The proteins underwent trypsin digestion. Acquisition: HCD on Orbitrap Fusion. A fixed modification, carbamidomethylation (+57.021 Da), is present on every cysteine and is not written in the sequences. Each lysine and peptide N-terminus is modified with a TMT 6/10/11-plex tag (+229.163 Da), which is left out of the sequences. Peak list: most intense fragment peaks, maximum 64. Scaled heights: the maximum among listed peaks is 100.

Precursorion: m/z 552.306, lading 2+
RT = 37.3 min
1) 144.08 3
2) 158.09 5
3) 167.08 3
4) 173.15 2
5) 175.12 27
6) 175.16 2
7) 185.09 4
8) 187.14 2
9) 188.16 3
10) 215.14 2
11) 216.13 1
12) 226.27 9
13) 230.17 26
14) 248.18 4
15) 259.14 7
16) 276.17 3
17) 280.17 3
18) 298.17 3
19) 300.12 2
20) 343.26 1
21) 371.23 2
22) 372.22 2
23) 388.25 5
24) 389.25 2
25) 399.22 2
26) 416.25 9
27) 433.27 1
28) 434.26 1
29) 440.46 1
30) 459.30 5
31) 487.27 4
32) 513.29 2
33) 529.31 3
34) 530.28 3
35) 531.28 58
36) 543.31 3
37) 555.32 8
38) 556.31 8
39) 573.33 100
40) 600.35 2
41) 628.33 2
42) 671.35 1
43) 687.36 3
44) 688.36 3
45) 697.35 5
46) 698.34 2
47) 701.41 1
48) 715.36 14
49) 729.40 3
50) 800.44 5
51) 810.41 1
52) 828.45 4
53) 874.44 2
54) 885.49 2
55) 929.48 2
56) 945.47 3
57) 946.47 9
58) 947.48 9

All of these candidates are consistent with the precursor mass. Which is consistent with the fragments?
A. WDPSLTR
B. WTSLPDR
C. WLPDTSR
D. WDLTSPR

Chosen: A (WDPSLTR). Matching the b and y ions to the spectrum gives 11 for A, 4 for B, 4 for C and 6 for D.

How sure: 0.99
Marked peaks: 175.12: y1, 276.17: y2, 389.25: y3, 573.33: y5, 688.36: y6, 416.25: b1, 531.28: b2, 628.33: b3, 715.36: b4, 828.45: b5, 929.48: b6, 158.09: y1-NH3, 259.14: y2-NH3, 372.22: y3-NH3, 555.32: y5-H2O, 556.31: y5-NH3, 671.35: y6-NH3, 697.35: b4-H2O, 388.25: a1, 687.36: a4, 800.44: a5, 543.31: precursor-H2O++, 167.08: internal-PS-H2O, 185.09: internal-PS, 187.14: internal-LT-CO, 215.14: internal-LT, 280.17: internal-PSL-H2O, 298.17: internal-PSL, 300.12: internal-DPS, 399.22: internal-PSLT, 230.17: tag ion